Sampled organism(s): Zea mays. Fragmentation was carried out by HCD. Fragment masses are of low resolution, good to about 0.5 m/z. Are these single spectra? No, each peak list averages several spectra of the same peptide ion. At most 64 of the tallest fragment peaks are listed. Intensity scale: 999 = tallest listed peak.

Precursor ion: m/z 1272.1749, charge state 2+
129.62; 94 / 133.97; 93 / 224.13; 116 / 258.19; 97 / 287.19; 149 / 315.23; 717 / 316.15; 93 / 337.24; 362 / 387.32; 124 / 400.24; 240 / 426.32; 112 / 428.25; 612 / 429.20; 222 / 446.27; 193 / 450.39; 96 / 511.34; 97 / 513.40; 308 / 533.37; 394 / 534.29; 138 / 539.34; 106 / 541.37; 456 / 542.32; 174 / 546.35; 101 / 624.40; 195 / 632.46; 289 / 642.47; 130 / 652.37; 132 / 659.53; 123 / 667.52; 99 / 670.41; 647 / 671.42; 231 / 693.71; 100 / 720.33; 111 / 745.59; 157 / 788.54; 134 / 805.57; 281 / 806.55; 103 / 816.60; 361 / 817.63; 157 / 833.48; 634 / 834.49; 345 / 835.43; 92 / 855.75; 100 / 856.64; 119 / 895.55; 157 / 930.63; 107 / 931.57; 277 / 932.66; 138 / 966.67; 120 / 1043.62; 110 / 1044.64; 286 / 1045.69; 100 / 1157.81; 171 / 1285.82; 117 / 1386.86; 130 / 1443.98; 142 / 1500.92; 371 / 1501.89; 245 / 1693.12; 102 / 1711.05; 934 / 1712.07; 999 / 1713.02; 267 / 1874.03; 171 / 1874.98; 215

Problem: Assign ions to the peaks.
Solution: 446.27 is y4; 533.37 is y5; 632.46 is y6; 745.59 is y7; 816.60 is y8; 931.57 is y9; 1044.64 is y10; 1157.81 is y11; 1285.82 is y13; 1386.86 is y14; 1443.98 is y15; 1500.92 is y16; 1711.05 is y18; 1874.03 is y19; 315.23 is b3; 428.25 is b4; 541.37 is b5; 670.41 is b6; 833.48 is b7; 930.63 is b8; 1043.62 is b9; 258.19 is y2-18; 1693.12 is y18-18; 652.37 is b6-18; 287.19 is a3; 400.24 is a4; 513.40 is a5; 642.47 is a6; 805.57 is a7; 429.20 is b4 13C; 534.29 is y5 13C; 542.32 is b5 13C; 671.42 is b6 13C; 817.63 is y8 13C; 834.49 is b7 13C; 932.66 is y9 13C; 1045.69 is y10 13C; 1501.89 is y16 13C; 1712.07 is y18 13C; 1874.98 is y19 13C

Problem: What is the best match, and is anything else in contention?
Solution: PGC[+57.0215]LLEYPLGGTGAIIDALVSGIEK
Est. probability: 0.99
Alternative assignments: none found

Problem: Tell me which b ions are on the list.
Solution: b3, b4, b5, b6, b7, b8 and b9.